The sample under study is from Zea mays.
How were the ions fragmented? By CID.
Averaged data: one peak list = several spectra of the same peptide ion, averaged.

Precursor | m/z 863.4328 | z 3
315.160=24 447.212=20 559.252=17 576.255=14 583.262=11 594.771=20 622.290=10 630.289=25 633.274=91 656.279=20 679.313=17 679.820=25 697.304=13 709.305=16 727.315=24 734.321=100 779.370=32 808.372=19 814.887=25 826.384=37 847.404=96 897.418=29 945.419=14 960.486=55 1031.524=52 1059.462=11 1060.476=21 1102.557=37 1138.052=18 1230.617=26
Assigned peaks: {"y4": 447.212, "y5 +E": 576.255, "y6 +G": 633.274, "y7 +T": 734.321, "y8 +L": 847.404, "y9 +I": 960.486, "y10 +A": 1031.524, "y11 +A": 1102.557, "y12 +Q": 1230.617, "b3 +SIN": 315.160, "b6 +PDE": 656.279, "b7 +A": 727.315, "b8 +V": 826.384, "b9 +A": 897.418, "b10 +Y": 1060.476, "b7-H2O": 709.305, "b8-H2O": 808.372, "int PDEAVA": 583.262}
Top candidate: SINPDEAVAYGAAVQAAILTGEGNEK (0.99)
Calculated monoisotopic mass: 2587.2766 Da
Bond coverage: 15 of 25